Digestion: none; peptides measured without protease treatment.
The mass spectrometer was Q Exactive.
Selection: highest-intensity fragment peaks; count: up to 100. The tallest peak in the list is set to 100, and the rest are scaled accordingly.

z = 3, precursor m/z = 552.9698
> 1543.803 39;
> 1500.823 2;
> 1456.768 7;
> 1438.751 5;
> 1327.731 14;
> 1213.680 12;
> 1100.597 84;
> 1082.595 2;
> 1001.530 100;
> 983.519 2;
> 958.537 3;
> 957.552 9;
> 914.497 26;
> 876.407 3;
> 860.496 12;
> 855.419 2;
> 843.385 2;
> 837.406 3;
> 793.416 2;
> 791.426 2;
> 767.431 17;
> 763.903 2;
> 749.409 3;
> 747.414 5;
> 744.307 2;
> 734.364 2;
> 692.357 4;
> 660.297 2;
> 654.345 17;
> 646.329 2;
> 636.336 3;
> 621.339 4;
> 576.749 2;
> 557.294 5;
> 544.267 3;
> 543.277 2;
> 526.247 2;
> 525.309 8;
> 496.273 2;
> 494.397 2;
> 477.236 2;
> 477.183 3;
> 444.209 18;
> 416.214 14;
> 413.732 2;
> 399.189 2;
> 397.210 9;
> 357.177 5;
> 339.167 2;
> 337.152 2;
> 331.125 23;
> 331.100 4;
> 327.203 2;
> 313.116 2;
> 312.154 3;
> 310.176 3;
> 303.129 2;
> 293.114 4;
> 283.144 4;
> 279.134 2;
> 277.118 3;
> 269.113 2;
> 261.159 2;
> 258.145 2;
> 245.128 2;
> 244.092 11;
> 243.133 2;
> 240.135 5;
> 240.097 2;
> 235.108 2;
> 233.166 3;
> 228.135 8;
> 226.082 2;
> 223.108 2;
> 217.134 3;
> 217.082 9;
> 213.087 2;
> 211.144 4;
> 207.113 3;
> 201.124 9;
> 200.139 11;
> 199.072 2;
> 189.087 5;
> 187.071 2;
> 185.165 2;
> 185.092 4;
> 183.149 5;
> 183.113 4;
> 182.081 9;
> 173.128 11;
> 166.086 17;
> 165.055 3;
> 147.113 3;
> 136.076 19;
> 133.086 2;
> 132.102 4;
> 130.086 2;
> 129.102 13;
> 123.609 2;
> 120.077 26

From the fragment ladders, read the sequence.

The precursor appears at m/z 552.9698 with charge 3+; its neutral mass is 1655.888 Da.

The y series is read from the C-terminus and starts from water plus a proton (19.018):
y1 147.113: +128.095 = K
y2 310.176: +163.063 = Y
y3 397.210: +87.034 = S
y4 525.309: +128.099 = K
y5 654.345: +129.036 = E
y6 767.431: +113.086 = L/I
y7 914.497: +147.066 = F
y8 1001.530: +87.033 = S
y9 1100.597: +99.067 = V
y10 1213.680: +113.083 = L/I
y11 1327.731: +114.051 = N
y12 1456.768: +129.037 = E
y13 1543.803: +87.035 = S
Remaining mass between the last y ion and MH+: 113.09 = L/I

Starting from a proton (1.007), the b series reads from the N-terminus:
b2 201.124: +200.117 = a gap that fits L/I + S, or T + V (order open)
b4 444.209: +243.085 = a gap that fits D + Q, or E + N, or G + W (order open)
b5 557.294: +113.085 = L/I

Peptide: ISENIVSFIEKSYK | calculated mass: 1655.877 Da. Note that the steps do not separate L from I.

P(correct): 0.99
Annotated peaks:
y(1)-H2O+	129.102
y(1)-NH3+	130.086
imm(Y)	136.076
y(1)+	147.113
a(2)+	173.128
b(2)-H2O+	183.113
int(SE-CO)	189.087
int(SE-H2O)	199.072
int(NI-CO)	200.139
b(2)+	201.124
int(SF-CO)	207.113
int(SE)	217.082
int(EN-H2O)	226.082
int(NI)	228.135
int(FI-CO)	233.166
int(SF)	235.108
int(EK-H2O)	240.135
int(IE)	243.133
int(EN)	244.092
int(EK)	258.145
int(FI)	261.159
y(2)+	310.176
b(3)-H2O+	312.154
int(SEN-H2O)	313.116
int(NIV)	327.203
int(SEN)	331.125
int(ENI-H2O)	339.167
int(ENI)	357.177
y(3)+	397.210
a(4)+	416.214
b(4)+	444.209
int(SFIE)	477.236
y(4)+	525.309
b(5)+	557.294
y(5)-H2O+	636.336
y(5)+	654.345
y(6)+	767.431
y(7)+	914.497
y(8)-H2O+	983.519
y(8)+	1001.530
y(9)-H2O+	1082.595
y(9)+	1100.597
y(10)+	1213.680
y(11)+	1327.731
y(12)-H2O+	1438.751
y(12)+	1456.768
y(13)+	1543.803